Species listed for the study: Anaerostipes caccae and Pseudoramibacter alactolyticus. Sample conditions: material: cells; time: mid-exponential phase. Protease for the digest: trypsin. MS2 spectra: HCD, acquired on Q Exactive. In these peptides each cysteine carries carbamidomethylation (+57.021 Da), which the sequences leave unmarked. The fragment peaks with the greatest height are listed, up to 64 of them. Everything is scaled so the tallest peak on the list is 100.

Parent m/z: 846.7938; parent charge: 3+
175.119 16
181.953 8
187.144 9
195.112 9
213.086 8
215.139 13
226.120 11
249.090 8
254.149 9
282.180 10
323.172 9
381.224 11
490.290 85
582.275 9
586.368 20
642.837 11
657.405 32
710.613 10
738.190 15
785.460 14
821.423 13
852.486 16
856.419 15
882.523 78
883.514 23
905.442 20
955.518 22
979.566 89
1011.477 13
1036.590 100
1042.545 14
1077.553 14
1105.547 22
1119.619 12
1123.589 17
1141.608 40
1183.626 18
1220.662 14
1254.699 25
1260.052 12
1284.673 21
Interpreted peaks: {"175.119": "y1", "187.144": "internal IT-CO", "195.112": "internal PP", "215.139": "internal IT", "226.120": "internal PQ", "249.090": "internal TM[Oxidation]", "323.172": "internal PPQ", "490.290": "y9++", "586.368": "y5", "642.837": "y12++", "657.405": "y6", "785.460": "y7", "882.523": "y8", "955.518": "b9", "979.566": "y9", "1036.590": "y10", "1042.545": "b10", "1123.589": "b11-H2O", "1141.608": "b11", "1183.626": "y11", "1254.699": "b12", "1284.673": "y12"}
Interpretation: LKEELGGEVSVITM[Oxidation]GPPQAAQVIR, 99%
Chemical formula: C110H188N30O36S; Error: +2.9 ppm; Intensity explained: 72%; Bond coverage: 12 of 23; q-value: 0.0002; From protein: Electron transfer flavoprotein small subunit (ANACAC_01351, B0MCQ9); Residues: 72-95; Taxon: Anaerostipes caccae; Order not fixed by the main ion series: L1-V9, A20-I23